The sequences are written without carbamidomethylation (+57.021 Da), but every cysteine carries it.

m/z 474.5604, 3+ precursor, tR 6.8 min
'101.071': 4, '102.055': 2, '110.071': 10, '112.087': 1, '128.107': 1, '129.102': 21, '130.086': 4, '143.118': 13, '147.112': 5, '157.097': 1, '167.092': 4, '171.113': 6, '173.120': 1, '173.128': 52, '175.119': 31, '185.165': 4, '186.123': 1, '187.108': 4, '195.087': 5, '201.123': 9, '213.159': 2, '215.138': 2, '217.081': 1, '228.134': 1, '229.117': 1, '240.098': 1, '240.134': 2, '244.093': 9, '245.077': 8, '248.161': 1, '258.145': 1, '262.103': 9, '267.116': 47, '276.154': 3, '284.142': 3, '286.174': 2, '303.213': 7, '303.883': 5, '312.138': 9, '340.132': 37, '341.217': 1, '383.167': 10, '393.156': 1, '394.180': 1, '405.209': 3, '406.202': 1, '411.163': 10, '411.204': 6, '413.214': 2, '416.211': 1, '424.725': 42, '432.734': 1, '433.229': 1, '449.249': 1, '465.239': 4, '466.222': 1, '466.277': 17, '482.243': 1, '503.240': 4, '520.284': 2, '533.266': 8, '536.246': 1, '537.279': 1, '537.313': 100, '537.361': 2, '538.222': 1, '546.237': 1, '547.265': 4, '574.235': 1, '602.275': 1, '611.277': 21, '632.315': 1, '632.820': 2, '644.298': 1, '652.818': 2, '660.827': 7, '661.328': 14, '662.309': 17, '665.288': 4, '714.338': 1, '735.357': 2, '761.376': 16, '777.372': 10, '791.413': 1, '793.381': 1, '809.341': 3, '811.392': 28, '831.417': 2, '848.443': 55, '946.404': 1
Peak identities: y_1 +K at 147.112; y_2 +E at 276.154; y_3 +H at 413.214; y_6 +TAQ[Deamidated] at 714.338; y_7 +P at 811.392; y_7++ at 406.202; y_9++ +GH at 503.240; b_2 +SL at 201.123; b_6 at 611.277; y_1-H2O at 129.102; y_1-NH3 at 130.086; y_2-H2O at 258.145; y_7-H2O at 793.381; y_11-H2O++ at 602.275; a_2 at 173.128; immonium E at 102.055; immonium H at 110.071
Leading candidate: SLSEGHPTAQ[Deamidated]HEK
Estimated confidence: 0.80

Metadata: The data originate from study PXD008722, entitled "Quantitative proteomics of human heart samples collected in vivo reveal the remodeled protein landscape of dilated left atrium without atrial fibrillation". The sample comes from Homo sapiens. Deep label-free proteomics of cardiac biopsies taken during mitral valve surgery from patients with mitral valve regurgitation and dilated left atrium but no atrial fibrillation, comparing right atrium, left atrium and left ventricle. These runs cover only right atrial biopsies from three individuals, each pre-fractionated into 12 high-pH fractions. Sample conditions: material: right atrium biopsy; clinical group: mitral valve regurgitation; fraction: 5. Digestion: trypsin. Fragment spectra were generated by HCD and measured on Q Exactive.